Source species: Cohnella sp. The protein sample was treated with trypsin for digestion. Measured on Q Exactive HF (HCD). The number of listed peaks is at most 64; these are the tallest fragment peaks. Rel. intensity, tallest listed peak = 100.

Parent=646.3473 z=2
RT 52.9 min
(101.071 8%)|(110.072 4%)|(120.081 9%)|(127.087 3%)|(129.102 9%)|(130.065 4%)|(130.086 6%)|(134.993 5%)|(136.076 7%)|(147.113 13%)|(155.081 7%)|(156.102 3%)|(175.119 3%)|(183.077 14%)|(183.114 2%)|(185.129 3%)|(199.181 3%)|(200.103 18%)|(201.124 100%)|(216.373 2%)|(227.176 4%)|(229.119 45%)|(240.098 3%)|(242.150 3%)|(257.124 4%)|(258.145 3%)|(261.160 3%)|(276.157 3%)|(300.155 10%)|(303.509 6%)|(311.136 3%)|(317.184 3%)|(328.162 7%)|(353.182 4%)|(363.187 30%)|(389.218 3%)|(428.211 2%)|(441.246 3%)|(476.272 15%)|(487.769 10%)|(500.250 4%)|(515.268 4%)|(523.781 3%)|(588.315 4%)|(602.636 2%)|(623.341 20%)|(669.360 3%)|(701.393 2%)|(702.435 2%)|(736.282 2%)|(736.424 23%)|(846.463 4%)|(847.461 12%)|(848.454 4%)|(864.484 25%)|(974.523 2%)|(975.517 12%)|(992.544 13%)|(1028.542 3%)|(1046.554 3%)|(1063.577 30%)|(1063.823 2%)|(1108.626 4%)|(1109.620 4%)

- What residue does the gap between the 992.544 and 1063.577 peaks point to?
  Spacing 71.033 -> alanine (A), residue mass 71.037.

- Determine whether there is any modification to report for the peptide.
  No modification to report.

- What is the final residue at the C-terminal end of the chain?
  Lysine, K.

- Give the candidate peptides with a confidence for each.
  DIAQQLFISEK, very strong

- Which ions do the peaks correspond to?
  immonium Q at 101.071; immonium F at 120.081; y1-18 at 129.102; y1-17 at 130.086; y1 at 147.113; internal IA at 185.129; internal AQ at 200.103; a2 at 201.124; b2 at 229.119; internal QL at 242.150; internal QQ at 257.124; y2-18 at 258.145; internal LF at 261.160; y2 at 276.157; b3 at 300.155; internal AQQ at 328.162; y3 at 363.187; internal QLF at 389.218; b4 at 428.211; internal IAQQ at 441.246; y4 at 476.272; y8-18^2 at 487.769; y9-17^2 at 523.781; y5 at 623.341; b6 at 669.360; y6 at 736.424; y7-17 at 847.461; y7 at 864.484; y8-18 at 974.523; y8-17 at 975.517; y8 at 992.544; y9-17 at 1046.554; y9 at 1063.577

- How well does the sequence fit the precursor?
  Referenced to the computed m/z of 646.3483, the error is -1.5 ppm.